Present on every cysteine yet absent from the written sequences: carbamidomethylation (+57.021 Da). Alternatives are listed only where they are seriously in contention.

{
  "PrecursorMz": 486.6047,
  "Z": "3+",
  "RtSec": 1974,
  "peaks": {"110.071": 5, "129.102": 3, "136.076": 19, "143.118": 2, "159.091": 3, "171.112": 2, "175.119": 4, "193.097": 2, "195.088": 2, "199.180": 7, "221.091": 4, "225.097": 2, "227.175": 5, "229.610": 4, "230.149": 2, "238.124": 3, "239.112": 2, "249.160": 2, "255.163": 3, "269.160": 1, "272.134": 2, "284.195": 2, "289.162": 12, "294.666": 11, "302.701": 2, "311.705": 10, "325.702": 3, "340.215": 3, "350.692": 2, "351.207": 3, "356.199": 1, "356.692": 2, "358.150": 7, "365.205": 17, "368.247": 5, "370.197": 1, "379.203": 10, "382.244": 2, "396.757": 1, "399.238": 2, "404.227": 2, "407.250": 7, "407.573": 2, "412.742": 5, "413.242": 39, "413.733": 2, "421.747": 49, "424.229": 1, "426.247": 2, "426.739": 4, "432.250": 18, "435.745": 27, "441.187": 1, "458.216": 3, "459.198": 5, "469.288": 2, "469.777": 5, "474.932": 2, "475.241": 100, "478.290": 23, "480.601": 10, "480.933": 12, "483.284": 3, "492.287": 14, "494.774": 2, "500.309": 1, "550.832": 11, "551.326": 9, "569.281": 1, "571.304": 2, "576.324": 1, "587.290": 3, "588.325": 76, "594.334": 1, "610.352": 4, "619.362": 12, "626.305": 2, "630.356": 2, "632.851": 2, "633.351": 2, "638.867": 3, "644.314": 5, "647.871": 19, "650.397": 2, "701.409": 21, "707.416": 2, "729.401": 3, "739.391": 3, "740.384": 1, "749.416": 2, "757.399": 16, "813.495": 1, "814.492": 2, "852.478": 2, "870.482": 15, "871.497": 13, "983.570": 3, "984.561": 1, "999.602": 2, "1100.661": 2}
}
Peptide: YGHTKGLLLWNR [99%]
Modifications: none
Precursor mass error: -1.1 ppm
Intensity explained: 73%
Measured neutral mass: 1456.792 Da
Order not shown by the fragments: none
Peak annotations:
175.119,y1
289.162,y2
475.241,y3
238.124,y3^2
588.325,y4
294.666,y4^2
701.409,y5
351.207,y5^2
814.492,y6
999.602,y8
500.309,y8^2
1100.661,y9
550.832,y9^2
619.362,y10^2
413.242,y10^3
647.871,y11^2
432.250,y11^3
221.091,b2
358.150,b3
459.198,b4
587.290,b5
644.314,b6
757.399,b7
379.203,b7^2
870.482,b8
435.745,b8^2
983.570,b9
492.287,b9^2
272.134,y2-NH3
458.216,y3-NH3
229.610,y3-NH3^2
399.238,y6-NH3^2
610.352,y10-H2O^2
638.867,y11-H2O^2
441.187,b4-H2O
569.281,b5-H2O
626.305,b6-H2O
739.391,b7-H2O
370.197,b7-H2O^2
852.478,b8-H2O
426.739,b8-H2O^2
483.284,b9-H2O^2
576.324,b10-H2O^2
193.097,a2
480.601,p-H2O^3
480.933,p-NH3^3
729.401,p^2
143.118,internal-GL-CO
171.112,internal-GL
195.088,internal-GH
199.180,internal-LL-CO
227.175,internal-LL
230.149,internal-TK
239.112,internal-HT
284.195,internal-GLL
424.229,internal-GHTK
110.071,immonium H
136.076,immonium Y
159.091,immonium W

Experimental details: Precursor fragmentation: HCD. Sample: chemically synthesised peptides.